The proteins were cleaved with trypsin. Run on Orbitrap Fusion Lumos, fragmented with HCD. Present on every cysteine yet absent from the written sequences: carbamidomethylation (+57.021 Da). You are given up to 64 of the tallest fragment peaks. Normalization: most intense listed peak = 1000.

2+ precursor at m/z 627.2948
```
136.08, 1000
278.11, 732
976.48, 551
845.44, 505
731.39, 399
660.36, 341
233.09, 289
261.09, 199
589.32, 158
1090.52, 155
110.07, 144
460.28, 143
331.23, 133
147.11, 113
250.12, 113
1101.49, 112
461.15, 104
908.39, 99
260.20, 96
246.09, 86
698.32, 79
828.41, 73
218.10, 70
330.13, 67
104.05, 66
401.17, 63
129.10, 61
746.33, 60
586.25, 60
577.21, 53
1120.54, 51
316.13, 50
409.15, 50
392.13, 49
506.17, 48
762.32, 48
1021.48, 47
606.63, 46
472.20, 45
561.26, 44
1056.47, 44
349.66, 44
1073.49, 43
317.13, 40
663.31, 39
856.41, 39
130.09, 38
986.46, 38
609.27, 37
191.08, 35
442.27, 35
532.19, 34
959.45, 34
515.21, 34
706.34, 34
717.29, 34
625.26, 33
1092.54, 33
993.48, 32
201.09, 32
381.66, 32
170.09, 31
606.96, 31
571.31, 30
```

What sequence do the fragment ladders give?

For precursor m/z 627.2948 and charge 2+: neutral mass 1252.575 Da.

y ladder as read from the C-terminus, with water plus a proton (19.018) as the base:
y1 147.11: +128.09 = K
y2 260.20: +113.09 = L/I
y3 331.23: +71.03 = A
y4 460.28: +129.05 = E
y5 589.32: +129.04 = E
y6 660.36: +71.04 = A
y7 731.39: +71.03 = A
y8 845.44: +114.05 = N
y9 976.48: +131.04 = M
y10 1090.52: +114.04 = N
Remainder from the last y ion to MH+: 163.06 = Y

b ladder from the N-terminus, baseline proton = 1.007:
b2 278.11: +277.10 = tentatively N + Y, order unknown
b3 409.15: +131.04 = M

The peptide that matches is YNMNAAEEALK, with a calculated mass of 1252.576 Da. These steps cannot tell L from I.

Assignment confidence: 99%
Fragment annotation:
147.11 → y1
260.20 → y2
331.23 → y3
460.28 → y4
589.32 → y5
660.36 → y6
731.39 → y7
845.44 → y8
976.48 → y9
1090.52 → y10
278.11 → b2
409.15 → b3
129.10 → y1-H2O
130.09 → y1-NH3
442.27 → y4-H2O
571.31 → y5-H2O
828.41 → y8-NH3
959.45 → y9-NH3
1073.49 → y10-NH3
261.09 → b2-NH3
392.13 → b3-NH3
506.17 → b4-NH3
577.21 → b5-NH3
250.12 → a2
201.09 → internal AE
218.10 → internal NM-CO
246.09 → internal NM
317.13 → internal MNA
330.13 → internal AEE
401.17 → internal AAEE
104.05 → immonium M
136.08 → immonium Y